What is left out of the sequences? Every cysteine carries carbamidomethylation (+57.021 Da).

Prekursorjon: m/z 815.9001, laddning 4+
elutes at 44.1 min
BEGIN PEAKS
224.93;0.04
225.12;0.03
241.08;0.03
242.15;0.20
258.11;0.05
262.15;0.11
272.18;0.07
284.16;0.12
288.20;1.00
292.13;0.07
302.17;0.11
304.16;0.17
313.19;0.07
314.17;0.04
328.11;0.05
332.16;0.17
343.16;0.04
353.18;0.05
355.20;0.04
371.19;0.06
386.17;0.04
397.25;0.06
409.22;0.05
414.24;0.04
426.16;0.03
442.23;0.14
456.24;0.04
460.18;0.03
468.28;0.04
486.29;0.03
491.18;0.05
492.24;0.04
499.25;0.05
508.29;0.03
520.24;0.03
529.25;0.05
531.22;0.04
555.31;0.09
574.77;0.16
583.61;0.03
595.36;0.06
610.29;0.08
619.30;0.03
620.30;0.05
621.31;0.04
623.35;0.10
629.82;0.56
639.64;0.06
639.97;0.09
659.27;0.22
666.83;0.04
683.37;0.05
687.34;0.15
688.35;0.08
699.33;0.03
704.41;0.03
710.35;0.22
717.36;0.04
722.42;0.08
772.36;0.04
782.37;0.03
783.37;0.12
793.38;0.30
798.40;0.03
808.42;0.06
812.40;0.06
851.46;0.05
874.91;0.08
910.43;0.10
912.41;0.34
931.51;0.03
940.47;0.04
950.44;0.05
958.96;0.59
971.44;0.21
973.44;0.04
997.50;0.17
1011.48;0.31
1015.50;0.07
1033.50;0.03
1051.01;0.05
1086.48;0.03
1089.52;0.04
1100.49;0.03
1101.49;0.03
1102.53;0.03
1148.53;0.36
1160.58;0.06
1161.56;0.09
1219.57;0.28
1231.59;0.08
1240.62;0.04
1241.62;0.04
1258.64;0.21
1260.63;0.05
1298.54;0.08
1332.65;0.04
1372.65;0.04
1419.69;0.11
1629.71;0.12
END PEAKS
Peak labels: 288.20 y(2)+, 409.22 y(6)++, 1033.50 y(8)+, 1258.64 y(10)+, 629.82 y(10)++, 687.34 y(11)++, 793.38 y(13)++, 529.25 y(13)+++, 874.91 y(14)++, 583.61 y(14)+++, 910.43 y(15)++, 958.96 y(16)++, 639.64 y(16)+++, 1015.50 y(17)++, 1051.01 y(18)++, 242.15 b(3)+, 313.19 b(4)+, 442.23 b(5)+, 555.31 b(6)+, 683.37 b(7)+, 812.40 b(8)+, 940.47 b(9)+, 997.50 b(10)+, 1231.59 b(12)+, 1240.62 y(10)-H2O+, 1241.62 y(10)-NH3+, 621.31 y(10)-NH3++, 950.44 y(16)-NH3++, 414.24 a(5)+, 258.11 int(QE), 292.13 int(GYA), 314.17 int(AEL), 328.11 int(PDD), 332.16 int(PAY), 353.18 int(ELQ-H2O), 371.19 int(ELQ), 386.17 int(QEQ), 491.18 int(YPDD), 499.25 int(LQEQ), 659.27 int(PAYPDD), 639.97 y(16)+++ isotope
Candidates, best first:
1. AAVAELQEQGYALPAYPDDPKTDEERDIR 99%
Mods: none | Molecular formula: C141H218N38O51 | Share of listed intensity explained: 53% | Bonds covered: 19 of 28 | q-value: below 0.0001 | Observed mass: 3259.571 Da

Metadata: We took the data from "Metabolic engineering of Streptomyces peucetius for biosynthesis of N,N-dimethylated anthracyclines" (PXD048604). organism=Streptomyces peucetius subsp. caesius. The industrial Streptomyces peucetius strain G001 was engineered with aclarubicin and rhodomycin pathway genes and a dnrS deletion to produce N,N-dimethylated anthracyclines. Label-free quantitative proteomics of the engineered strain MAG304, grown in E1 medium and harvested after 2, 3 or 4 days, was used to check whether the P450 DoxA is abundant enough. The digesting enzyme was trypsin. Instrument used: Q Exactive HF. Fragmentation used: HCD.